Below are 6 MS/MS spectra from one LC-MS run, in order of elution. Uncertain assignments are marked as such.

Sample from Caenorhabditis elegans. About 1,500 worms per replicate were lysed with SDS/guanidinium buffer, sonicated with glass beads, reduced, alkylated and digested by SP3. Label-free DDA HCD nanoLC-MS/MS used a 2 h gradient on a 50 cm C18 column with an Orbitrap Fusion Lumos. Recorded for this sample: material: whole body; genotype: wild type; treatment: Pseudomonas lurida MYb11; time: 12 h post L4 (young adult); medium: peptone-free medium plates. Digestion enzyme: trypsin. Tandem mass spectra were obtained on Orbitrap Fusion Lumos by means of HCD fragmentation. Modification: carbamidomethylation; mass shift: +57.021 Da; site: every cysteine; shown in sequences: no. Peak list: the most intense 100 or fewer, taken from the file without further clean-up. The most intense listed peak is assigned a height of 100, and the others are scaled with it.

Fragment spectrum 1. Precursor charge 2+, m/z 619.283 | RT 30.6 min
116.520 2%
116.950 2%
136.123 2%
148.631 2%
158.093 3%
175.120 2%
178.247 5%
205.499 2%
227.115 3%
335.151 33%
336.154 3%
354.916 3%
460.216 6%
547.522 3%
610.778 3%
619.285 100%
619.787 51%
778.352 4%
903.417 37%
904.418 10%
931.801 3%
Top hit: SRTDNLTDCR, probability 90%
Assignments:
175.120  y1
335.151  y2
778.352  y6
460.216  b4
903.417  b8
158.093  y1-NH3
227.115  b2-NH3
619.285  precursor++
336.154  y2 iso1
619.787  precursor++ iso1
904.418  b8 iso1

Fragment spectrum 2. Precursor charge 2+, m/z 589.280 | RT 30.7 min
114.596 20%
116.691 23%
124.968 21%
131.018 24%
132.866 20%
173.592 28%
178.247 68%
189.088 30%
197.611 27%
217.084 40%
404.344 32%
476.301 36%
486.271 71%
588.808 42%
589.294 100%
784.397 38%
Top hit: SELGM[Oxidation]GTPQNK, probability 60%
Assignments:
486.271  y4
217.084  b2
784.397  y8-CH4SO
189.088  a2

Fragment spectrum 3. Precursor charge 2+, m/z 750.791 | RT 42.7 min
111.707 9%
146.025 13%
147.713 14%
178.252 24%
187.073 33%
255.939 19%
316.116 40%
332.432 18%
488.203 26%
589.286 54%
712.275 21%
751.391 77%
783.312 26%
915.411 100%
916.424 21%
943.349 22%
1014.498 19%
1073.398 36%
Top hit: ADEIECACCGTSK, probability 90%
Assignments:
712.275  y6
783.312  y7
943.349  y8
187.073  b2
316.116  b3

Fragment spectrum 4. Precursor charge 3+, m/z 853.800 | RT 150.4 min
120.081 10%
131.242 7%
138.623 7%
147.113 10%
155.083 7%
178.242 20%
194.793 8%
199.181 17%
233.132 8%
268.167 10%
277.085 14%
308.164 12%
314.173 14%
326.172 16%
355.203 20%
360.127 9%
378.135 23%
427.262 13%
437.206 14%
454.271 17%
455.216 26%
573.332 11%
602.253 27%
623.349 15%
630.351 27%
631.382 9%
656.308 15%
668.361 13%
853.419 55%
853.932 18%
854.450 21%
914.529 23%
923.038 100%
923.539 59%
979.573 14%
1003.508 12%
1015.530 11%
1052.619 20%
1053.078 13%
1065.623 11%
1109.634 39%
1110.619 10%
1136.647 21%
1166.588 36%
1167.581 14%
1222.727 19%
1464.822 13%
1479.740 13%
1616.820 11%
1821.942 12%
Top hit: [Gln->pyro-Glu]-QITEM[Oxidation]LPGILNQLGPESLTHLKK, probability 90%
Assignments:
147.113  y1
1052.619  y9
1109.634  y10
1222.727  y11
1464.822  y13
923.038  y17++
979.573  y18++
1053.078  y19++
326.172  b3
455.216  b4
602.253  b5
914.529  y17-NH3++
308.164  b3-H2O
437.206  b4-H2O
155.083  PG internal
268.167  LPG internal
277.085  EM[Oxidation] internal
378.135  TEM[Oxidation] internal
623.349  PGILNQ internal
923.539  y17++ iso1

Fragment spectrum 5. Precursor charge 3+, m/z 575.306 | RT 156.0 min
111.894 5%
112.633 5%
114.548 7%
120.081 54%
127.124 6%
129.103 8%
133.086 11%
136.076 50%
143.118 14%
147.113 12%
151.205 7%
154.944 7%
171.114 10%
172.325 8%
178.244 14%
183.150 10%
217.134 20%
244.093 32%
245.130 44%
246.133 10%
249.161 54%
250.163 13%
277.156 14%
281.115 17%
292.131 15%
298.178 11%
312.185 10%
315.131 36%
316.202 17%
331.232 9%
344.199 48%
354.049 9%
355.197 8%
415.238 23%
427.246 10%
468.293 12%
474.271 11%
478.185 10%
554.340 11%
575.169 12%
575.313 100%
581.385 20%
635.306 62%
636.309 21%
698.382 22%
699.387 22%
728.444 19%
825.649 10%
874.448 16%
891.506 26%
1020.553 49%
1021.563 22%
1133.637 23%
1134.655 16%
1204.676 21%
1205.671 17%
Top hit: LYDQAIEYFLHAIK, probability 99%
Assignments:
147.113  y1
331.232  y3
468.293  y4
581.385  y5
728.444  y6
891.506  y7
1020.553  y8
1133.637  y9
1204.676  y10
277.156  b2
129.103  y1-H2O
249.161  a2
315.131  DQA internal
120.081  Imm-F
136.076  Imm-Y
250.163  a2 iso1
1021.563  y8 iso1
1205.671  y10 iso1

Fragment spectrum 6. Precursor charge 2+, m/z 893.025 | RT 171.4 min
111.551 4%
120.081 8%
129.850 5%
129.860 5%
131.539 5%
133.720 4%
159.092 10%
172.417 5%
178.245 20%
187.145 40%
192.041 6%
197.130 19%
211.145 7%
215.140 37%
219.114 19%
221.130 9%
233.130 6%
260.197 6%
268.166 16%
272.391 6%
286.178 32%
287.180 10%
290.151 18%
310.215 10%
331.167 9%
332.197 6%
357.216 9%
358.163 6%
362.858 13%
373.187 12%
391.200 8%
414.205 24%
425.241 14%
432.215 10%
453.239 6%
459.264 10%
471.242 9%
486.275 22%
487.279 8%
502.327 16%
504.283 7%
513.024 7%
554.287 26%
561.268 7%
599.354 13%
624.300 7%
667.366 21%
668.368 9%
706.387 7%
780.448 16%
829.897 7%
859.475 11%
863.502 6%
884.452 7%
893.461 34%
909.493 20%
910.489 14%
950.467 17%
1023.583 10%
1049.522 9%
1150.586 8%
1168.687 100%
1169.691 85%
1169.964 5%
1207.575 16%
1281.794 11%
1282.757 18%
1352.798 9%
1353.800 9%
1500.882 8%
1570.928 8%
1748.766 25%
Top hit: TLAFALPVIDEILELK, probability 99%
Assignments:
260.197  y2
502.327  y4
859.475  y7
1168.687  y10
1352.798  y12
1570.928  y14
215.140  b2
286.178  b3
504.283  b5
197.130  b2-H2O
268.166  b3-H2O
486.275  b5-H2O
599.354  b6-H2O
1023.583  b10-H2O
187.145  a2
211.145  LP internal
219.114  AF internal
290.151  AFA internal
310.215  LPV internal
332.197  LAF internal
358.163  IDE internal
425.241  PVID internal
554.287  PVIDE internal
667.366  PVIDEI internal
120.081  Imm-F
287.180  b3 iso1
487.279  b5-H2O iso1
668.368  PVIDEI internal iso1
1169.691  y10 iso1
1353.800  y12 iso1